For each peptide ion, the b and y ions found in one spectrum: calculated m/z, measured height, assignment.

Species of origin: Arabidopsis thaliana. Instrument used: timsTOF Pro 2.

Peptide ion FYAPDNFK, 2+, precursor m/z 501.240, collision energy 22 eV
311.139,103 = b2
382.176,120 = b3
408.224,405 = y3
523.251,237 = y4
620.304,999 = y5
691.341,735 = y6
854.404,76 = y7

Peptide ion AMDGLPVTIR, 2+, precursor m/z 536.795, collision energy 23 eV
488.217,246 = b5
585.372,999 = y5
698.456,69 = y6
755.477,194 = y7
870.504,187 = y8

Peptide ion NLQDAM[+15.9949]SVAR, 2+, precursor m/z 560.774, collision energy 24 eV
356.193,999 = b3
432.257,336 = y4
471.220,617 = b4
579.292,921 = y5
650.329,476 = y6
765.356,617 = y7
776.324,695 = b7
875.393,414 = b8
893.415,578 = y8

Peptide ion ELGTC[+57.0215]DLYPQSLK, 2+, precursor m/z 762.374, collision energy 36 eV
243.134,599 = b2
401.203,302 = b4
475.287,323 = y4
572.340,999 = y5
676.261,318 = b6
735.404,630 = y6
789.345,579 = b7
848.488,348 = y7
952.408,149 = b8
963.515,651 = y8
1123.545,389 = y9
1177.519,312 = b10
1224.593,318 = y10
1281.614,118 = y11

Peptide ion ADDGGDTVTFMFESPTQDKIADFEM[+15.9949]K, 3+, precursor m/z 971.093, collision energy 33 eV
359.120,765 = b4
531.168,376 = b6
632.216,318 = b7
685.286,506 = y5
719.848,739 = y12++
731.284,700 = b8
756.323,396 = y6
832.332,688 = b9
869.407,714 = y7
901.419,506 = y15++
1040.474,435 = y17++
1090.998,999 = y18++
1110.441,143 = b11
1140.532,396 = y19++
1191.056,733 = y20++
1305.591,409 = y23++

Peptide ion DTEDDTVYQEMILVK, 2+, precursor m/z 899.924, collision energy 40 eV
346.124,954 = b3
461.151,424 = b4
677.226,666 = b6
732.432,696 = y6
776.294,825 = b7
860.491,590 = y7
1023.554,68 = y8
1122.623,605 = y9
1223.670,530 = y10
1453.724,257 = y12
1553.668,999 = b13

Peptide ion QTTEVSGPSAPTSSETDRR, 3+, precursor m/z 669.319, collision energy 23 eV
460.204,471 = b4
559.272,487 = b5
646.304,169 = b6
652.315,665 = y12++
680.826,599 = y13++
703.326,471 = b7
724.342,541 = y14++
773.876,537 = y15++
838.398,999 = y16++
939.445,239 = y18++

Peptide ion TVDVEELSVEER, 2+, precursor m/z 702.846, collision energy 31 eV
415.219,534 = b4
433.204,578 = y3
544.261,553 = b5
619.305,823 = y5
673.304,659 = b6
732.389,496 = y6
861.431,364 = y7
873.420,364 = b8
990.474,402 = y8
1089.542,798 = y9
1204.569,999 = y10

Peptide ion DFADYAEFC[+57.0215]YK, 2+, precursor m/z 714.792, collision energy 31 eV
263.103,552 = b2
310.176,999 = y2
334.140,309 = b3
449.167,381 = b4
617.275,690 = y4
683.267,579 = b6
746.318,421 = y5
812.310,565 = b7
817.355,624 = y6
980.418,848 = y7
1095.445,749 = y8
1166.482,644 = y9